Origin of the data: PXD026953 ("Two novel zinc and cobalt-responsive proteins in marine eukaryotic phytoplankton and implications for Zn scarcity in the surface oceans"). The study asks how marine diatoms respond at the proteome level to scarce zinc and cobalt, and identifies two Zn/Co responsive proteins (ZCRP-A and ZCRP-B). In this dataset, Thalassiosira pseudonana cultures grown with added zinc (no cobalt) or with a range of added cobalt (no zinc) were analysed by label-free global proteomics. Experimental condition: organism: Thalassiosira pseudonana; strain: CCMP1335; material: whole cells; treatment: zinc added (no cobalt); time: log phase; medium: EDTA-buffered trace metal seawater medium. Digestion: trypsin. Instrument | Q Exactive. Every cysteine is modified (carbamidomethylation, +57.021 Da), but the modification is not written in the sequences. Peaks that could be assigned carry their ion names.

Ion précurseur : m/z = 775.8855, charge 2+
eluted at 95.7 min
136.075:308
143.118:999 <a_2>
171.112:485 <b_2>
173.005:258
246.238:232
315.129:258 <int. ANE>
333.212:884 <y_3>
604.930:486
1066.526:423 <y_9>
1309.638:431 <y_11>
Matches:
1. AVANECQANFISVK	high
Chemical formula: C66H107N19O22S; Calculated mass: 1549.7559 Da; Error: +0.4 ppm; Bonds covered: 4 of 13; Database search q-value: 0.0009; Order taken from the database: A1-V2, N4-E5, C6-I11, S12-K14